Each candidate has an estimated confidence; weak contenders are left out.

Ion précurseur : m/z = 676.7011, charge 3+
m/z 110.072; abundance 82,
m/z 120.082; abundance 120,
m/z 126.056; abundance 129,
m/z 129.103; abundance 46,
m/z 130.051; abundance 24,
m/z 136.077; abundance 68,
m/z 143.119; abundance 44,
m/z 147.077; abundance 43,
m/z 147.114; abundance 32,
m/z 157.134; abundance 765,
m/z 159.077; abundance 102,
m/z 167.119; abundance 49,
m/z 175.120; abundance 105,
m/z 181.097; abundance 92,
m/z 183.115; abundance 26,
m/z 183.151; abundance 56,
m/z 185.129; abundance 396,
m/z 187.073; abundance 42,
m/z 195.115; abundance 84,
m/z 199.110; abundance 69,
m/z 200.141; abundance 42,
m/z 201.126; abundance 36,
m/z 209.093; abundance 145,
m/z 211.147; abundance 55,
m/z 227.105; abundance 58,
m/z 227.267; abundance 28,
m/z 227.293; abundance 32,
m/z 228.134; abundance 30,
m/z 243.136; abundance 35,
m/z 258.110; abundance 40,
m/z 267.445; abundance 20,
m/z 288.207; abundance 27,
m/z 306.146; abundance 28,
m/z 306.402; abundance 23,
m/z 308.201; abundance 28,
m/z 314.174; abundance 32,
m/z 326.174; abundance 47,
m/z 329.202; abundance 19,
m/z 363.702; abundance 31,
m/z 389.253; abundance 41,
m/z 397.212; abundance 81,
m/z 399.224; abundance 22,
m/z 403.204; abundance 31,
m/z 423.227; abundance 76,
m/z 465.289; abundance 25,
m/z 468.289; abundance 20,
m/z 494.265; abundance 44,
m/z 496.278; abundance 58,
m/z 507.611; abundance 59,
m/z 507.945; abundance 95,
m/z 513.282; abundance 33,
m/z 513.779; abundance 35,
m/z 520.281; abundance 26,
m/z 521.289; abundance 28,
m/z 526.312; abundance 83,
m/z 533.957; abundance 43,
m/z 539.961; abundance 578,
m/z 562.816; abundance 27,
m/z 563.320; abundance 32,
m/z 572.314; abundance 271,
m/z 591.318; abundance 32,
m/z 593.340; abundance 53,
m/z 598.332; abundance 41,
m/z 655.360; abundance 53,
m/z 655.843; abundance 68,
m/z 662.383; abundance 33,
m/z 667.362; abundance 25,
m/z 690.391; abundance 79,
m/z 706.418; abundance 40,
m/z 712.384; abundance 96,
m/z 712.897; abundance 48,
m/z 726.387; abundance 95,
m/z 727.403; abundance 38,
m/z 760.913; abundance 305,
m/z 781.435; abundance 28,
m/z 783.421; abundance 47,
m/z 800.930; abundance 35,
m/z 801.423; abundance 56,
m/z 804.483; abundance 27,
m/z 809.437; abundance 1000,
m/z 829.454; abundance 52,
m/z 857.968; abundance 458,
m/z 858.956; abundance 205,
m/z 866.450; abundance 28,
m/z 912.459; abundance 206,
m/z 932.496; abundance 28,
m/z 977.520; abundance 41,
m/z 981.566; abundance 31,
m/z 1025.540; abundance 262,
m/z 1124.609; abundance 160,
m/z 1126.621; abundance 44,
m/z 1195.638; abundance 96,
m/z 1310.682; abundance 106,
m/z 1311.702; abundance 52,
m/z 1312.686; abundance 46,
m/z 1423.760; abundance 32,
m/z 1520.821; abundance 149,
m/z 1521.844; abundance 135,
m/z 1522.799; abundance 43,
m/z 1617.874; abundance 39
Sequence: AIEPPPLDAVIE[Carbamidomethyl]AEHTLR
Confidence: 85%
Close rivals: -
Elemental formula: C90H146N24O29
Calculated monoisotopic mass: 2027.0688 Da
Precursor error: +6.3 ppm
Explained intensity: 68%
Bond coverage: 16 of 17
Protein: ATP-dependent RNA helicase A (DHX9, Q08211)
Taxon: Homo sapiens
Measured neutral mass: 2027.081 Da
Assignments:
mz,ion
175.120,y1 +R
288.207,y2 +L
389.253,y3 +T
526.312,y4 +H
655.360,y5 +E
726.387,y6 +A
363.702,y6++
912.459,y7 +E[Carbamidomethyl]
1025.540,y8 +I
513.282,y8++
1124.609,y9 +V
562.816,y9++
1195.638,y10 +A
598.332,y10++
1310.682,y11 +D
655.843,y11++
1423.760,y12 +L
712.384,y12++
1520.821,y13 +P
760.913,y13++
1617.874,y14 +P
809.437,y14++
857.968,y15++ +P
572.314,y15+++
185.129,b2 +AI
314.174,b3 +E
800.930,y14-NH3++
167.119,b2-H2O
157.134,a2
159.077,internal-DA-CO
183.151,internal-PL-CO
187.073,internal-DA
195.115,internal-PP
199.110,internal-EP-CO
209.093,internal-EP-H2O
211.147,internal-PL
227.105,internal-EP
243.136,internal-IE
258.110,internal-E[Carbamidomethyl]A
308.201,internal-PPL
326.174,internal-PLD
397.212,internal-PLDA
399.224,internal-VIE[Carbamidomethyl]
423.227,internal-PPLD
494.265,internal-PPLDA
496.278,internal-PLDAV
520.281,internal-PPPLD
591.318,internal-PPPLDA
110.072,immonium H
513.779,y8++ iso1
563.320,y9++ iso1

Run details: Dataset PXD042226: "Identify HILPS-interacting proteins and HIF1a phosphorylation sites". The material is from Homo sapiens. For digestion, trypsin was used. Mass spectrometer: Q Exactive. Fragmentation method: HCD.